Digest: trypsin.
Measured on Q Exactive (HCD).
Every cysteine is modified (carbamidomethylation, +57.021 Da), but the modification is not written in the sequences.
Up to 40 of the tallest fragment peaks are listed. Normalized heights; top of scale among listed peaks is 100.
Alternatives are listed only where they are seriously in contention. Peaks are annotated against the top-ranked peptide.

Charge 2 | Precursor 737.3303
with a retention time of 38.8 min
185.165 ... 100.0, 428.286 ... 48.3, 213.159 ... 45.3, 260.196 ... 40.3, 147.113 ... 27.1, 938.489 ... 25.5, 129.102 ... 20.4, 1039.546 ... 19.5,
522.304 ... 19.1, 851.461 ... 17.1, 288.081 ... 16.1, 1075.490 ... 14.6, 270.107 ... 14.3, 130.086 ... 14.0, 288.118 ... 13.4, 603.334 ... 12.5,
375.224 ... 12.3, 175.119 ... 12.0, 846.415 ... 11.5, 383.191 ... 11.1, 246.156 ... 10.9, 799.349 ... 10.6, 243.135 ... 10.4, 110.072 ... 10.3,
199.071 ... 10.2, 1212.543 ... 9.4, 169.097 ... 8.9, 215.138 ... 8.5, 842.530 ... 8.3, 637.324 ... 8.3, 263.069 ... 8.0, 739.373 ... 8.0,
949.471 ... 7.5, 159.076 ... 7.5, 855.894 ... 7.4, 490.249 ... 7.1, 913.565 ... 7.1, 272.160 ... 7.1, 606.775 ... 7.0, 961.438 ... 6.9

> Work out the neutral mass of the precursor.
The value is 1472.646 Da, the product of (m/z − 1.00728) and 2.

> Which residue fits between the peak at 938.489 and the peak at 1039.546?
The peaks are 101.057 apart, matching threonine (T) with residue mass 101.048.

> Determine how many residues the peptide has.
13 residues.

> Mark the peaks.
| m/z | ion |
|---|---|
| 175.119 | y(1) +R |
| 246.156 | y(2) +A |
| 522.304 | y(4) +YI |
| 637.324 | y(5) +D |
| 851.461 | y(7) +LT |
| 938.489 | y(8) +S |
| 1039.546 | y(9) +T |
| 288.081 | b(3) +GDD |

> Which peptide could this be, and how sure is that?
GDDM[Oxidation]TSLTDYIAR - 0.99

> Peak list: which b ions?
b3.

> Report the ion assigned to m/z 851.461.
The identity of the m/z 851.461 peak is y(7): the last 7 residues (LTDYIAR), charge 1+.